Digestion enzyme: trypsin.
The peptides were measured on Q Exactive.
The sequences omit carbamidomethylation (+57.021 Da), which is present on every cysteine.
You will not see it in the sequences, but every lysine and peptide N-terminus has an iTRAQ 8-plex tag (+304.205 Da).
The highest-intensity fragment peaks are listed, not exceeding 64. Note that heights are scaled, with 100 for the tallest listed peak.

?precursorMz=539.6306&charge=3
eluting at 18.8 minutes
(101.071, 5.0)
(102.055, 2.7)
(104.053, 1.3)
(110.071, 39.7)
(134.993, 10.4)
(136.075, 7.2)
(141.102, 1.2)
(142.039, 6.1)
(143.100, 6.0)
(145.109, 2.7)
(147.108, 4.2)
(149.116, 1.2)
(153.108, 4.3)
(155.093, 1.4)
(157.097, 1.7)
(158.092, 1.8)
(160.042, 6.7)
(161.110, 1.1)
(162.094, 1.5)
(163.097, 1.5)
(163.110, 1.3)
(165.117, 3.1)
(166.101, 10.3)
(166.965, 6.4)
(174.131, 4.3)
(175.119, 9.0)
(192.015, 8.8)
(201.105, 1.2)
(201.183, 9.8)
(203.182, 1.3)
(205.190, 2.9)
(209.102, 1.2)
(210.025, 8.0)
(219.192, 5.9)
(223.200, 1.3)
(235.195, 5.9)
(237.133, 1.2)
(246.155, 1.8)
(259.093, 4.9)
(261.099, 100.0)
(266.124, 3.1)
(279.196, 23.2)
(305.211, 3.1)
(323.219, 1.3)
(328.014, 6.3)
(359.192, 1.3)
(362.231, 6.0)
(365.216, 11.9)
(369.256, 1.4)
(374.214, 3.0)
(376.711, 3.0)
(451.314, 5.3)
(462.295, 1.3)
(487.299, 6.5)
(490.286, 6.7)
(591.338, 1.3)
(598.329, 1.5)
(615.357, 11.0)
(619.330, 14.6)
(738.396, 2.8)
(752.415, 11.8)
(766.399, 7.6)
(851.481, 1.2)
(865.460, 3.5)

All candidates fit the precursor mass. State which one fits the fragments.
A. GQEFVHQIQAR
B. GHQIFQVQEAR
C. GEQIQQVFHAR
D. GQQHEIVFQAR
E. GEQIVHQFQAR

It is A, GQEFVHQIQAR. b and y ions matched: 13 for A, 3 for B, 4 for C, 5 for D and 5 for E.

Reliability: 0.99
Interpreted peaks: 101.071 (Q immonium), 102.055 (E immonium), 110.071 (H immonium), 158.092 (y1-NH3+), 175.119 (y1+), 246.155 (y2+), 305.211 (cleaved tag), 362.231 (b1+), 374.214 (y3+), 376.711 (y6++), 462.295 (a2+), 487.299 (y4+), 490.286 (b2+), 591.338 (a3+), 598.329 (y5-NH3+), 615.357 (y5+), 619.330 (b3+), 752.415 (y6+), 766.399 (b4+), 851.481 (y7+), 865.460 (b5+)